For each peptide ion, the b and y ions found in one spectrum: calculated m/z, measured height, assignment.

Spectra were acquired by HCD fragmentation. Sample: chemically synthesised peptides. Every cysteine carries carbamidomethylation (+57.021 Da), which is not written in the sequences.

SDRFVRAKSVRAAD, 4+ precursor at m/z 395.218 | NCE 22
134.0448,22 = y1
432.2201,11 = y4
480.7723,33 = b8++
482.2759,100 = b13+++

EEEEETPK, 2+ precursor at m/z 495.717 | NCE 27
147.1128,11 = y1
244.1656,100 = y2
259.0925,41 = b2
345.2133,71 = y3
366.6742,9 = y6++
388.1351,6 = b3
474.2558,53 = y4
603.2985,77 = y5
732.3410,96 = y6
861.3836,6 = y7

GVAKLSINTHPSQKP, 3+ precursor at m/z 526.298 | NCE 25
116.0706,67 = y1
157.0972,8 = b2
228.1343,3 = b3
244.1656,4 = y2
278.6581,2 = y5++
347.1876,3 = y6++
356.2292,2 = b4
397.7114,3 = y7++
454.7329,3 = y8++
459.2562,3 = y4
469.3133,8 = b5
511.2931,28 = b10++
554.7909,12 = y10++
556.3090,30 = y5
603.3355,4 = b12++
611.3329,21 = y11++
667.3647,26 = b13++
669.4294,3 = b7
675.3804,8 = y12++
693.3679,2 = y6
710.8990,15 = y13++
731.4122,100 = b14++
783.4723,3 = b8
794.4155,2 = y7
884.5200,5 = b9
1021.5789,7 = b10

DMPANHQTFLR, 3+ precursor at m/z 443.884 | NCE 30
175.1190,15 = y1
247.0747,7 = b2
288.2030,7 = y2
401.2219,19 = y6++
435.2714,10 = y3
458.2434,21 = y7++
493.7620,30 = y8++
536.3191,26 = y4
542.2883,100 = y9++
664.3777,29 = y5
801.4366,18 = y6
915.4796,13 = y7
986.5167,7 = y8

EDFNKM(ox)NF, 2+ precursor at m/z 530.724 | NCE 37
166.0863,100 = y1
245.0768,55 = b2
280.1292,18 = y2
391.1629,21 = b6++
427.1646,27 = y3
555.2595,30 = y4
669.3025,22 = y5
781.3185,4 = b6

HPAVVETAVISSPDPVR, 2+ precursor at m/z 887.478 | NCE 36
175.1190,19 = y1
235.1190,57 = b2
306.1561,7 = b3
371.2401,100 = y3
405.2245,5 = b4
504.2929,3 = b5
571.3142,1 = y11++
583.3198,4 = y5
633.3355,3 = b6
670.3519,3 = y6
734.3832,1 = b7
757.3839,8 = y7
805.4203,2 = b8
870.4680,10 = y8
904.4887,1 = b9
969.5364,8 = y9
1040.5735,11 = y10
1141.6212,16 = y11
1270.6637,15 = y12
1369.7322,18 = y13
1468.8005,20 = y14
1539.8376,14 = y15
1636.8905,8 = y16

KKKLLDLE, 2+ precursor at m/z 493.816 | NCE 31
148.0604,100 = y1
257.1972,20 = b2
261.1445,70 = y2
306.2338,7 = b5++
363.7473,35 = b6++
376.1714,9 = y3
385.2922,10 = b3
420.2893,79 = b7++
489.2555,4 = y4
498.3762,17 = b4
602.3396,4 = y5
611.4603,47 = b5
726.4872,74 = b6
730.4345,40 = y6
839.5713,40 = b7
858.5295,62 = y7

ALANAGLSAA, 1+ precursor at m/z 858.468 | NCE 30
185.1284,35 = b2
248.1241,16 = y3
256.1656,44 = b3
370.2085,58 = b4
441.2456,100 = b5
489.2667,23 = y6
498.2671,58 = b6
611.3511,44 = b7
698.3832,23 = b8

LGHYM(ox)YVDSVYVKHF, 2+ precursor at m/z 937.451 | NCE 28
303.1452,100 = y2
308.1717,44 = b3
431.2401,23 = y3
471.2350,18 = b4
530.3085,7 = y4
618.2704,15 = b5
672.8001,2 = b11++
693.3719,10 = y5
722.3343,2 = b12++
781.3338,12 = b6
783.8685,3 = y12++
852.3979,37 = y13++
854.9113,13 = b14++
879.4723,12 = y7
880.4022,13 = b7
880.9087,8 = y14++
994.4993,12 = y8
995.4291,13 = b8
1082.4612,5 = b9
1093.5676,7 = y9
1181.5295,12 = b10
1256.6310,12 = y10
1344.5929,10 = b11
1403.6664,9 = y11
1443.6613,18 = b12
1566.7297,7 = y12
1571.7562,10 = b13

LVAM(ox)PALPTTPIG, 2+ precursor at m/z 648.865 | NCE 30
189.1234,7 = y2
213.1598,7 = b2
284.1969,11 = b3
286.1761,100 = y3
387.2238,11 = y4
431.2323,18 = b4
488.2715,12 = y5
585.3243,34 = y6
599.3221,15 = b6
698.4083,2 = y7
712.4062,38 = b7
866.4982,4 = y9
1011.5543,8 = b10